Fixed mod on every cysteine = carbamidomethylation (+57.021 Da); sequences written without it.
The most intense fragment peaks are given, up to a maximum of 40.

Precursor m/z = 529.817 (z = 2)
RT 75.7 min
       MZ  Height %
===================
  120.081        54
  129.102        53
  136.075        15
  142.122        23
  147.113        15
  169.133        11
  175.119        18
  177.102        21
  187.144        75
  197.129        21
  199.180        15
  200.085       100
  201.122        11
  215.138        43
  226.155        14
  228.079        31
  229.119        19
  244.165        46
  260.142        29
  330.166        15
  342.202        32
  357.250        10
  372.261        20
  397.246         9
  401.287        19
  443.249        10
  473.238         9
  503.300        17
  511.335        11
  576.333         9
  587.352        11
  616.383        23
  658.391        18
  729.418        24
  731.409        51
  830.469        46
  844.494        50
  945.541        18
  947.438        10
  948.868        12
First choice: LTLDLMKPK (confidence 99%)
Mods: none; Molecular formula: C48H87N11O13S; Monoisotopic mass: 1057.6206 Da; Share of listed intensity explained: 48%; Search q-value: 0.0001; Organism: Homo sapiens; Neutral mass: 1057.619 Da; Order not shown by the fragments: none
Fragment ions: 129.102 y1-H2O; 147.113 y1; 187.144 a2; 197.129 b2-H2O; 215.138 b2; 226.155 y2-H2O; 244.165 y2; 330.166 int TLD; 342.202 int LDL; 372.261 y3; 443.249 b4; 503.300 y4; 616.383 y5; 731.409 y6; 844.494 y7; 945.541 y8

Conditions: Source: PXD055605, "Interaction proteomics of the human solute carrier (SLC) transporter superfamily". Sample organism: Homo sapiens. Recorded for this sample: strain: HEK 293 Jump In T-REx; material: cells; genotype: overexpression of strep-HA-tagged SLC15A3; treatment: doxycycline induction; dose: 1 µg/mL doxycycline; time: 24 h induction; medium: high-glucose DMEM with 10% FBS; extract: StrepTactin affinity purification. The protease used was trypsin. Fragmentation was carried out by HCD, with Q Exactive as the instrument.